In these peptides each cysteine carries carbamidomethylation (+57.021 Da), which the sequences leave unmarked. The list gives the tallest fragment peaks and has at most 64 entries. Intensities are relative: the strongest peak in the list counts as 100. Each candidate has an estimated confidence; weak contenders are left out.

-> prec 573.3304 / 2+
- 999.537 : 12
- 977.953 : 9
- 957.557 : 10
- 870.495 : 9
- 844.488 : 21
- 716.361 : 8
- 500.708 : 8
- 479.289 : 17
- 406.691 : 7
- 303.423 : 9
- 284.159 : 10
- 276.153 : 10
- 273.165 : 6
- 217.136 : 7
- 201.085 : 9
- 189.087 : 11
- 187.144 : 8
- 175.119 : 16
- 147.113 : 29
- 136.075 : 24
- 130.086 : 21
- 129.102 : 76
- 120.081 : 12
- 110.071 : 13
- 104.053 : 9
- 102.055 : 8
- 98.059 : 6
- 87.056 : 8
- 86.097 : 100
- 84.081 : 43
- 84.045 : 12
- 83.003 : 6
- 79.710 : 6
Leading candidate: STLADRILEK
Confidence in the match: high, 90%
Alternatives: -
Precursor mass error: +0.9 ppm | Cleavages seen: 4 of 9 | From protein: Elongation factor 4 (lepA, A0ABM5LZF6) | Position in protein: 28-37 | Species: Bacillus atrophaeus | Neutral mass: 1144.646 Da | Residues the ladder does not order: S1-T2, A4-L8
Peak assignments:
* 147.113 = y(1)+
* 276.153 = y(2)+
* 844.488 = y(7)+
* 957.557 = y(8)+
* 479.289 = y(8)++
* 189.087 = b(2)+
* 870.495 = b(8)+
* 999.537 = b(9)+
* 129.102 = y(1)-H2O+
* 130.086 = y(1)-NH3+
* 284.159 = b(3)-H2O+
* 84.045 = imm E-H2O
* 84.081 = imm K-NH3
* 86.097 = imm L/I
* 102.055 = imm E

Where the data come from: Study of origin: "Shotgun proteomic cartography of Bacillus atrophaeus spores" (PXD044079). In terms of species, the sample is from Bacillus atrophaeus ATCC 9372. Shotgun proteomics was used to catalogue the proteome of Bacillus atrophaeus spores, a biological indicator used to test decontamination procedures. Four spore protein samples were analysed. The sample: strain: ATCC 9372; material: spores; extract: SDS-PAGE single band, trypsin digest. Protease used: trypsin. Instrument of acquisition: Q Exactive HF.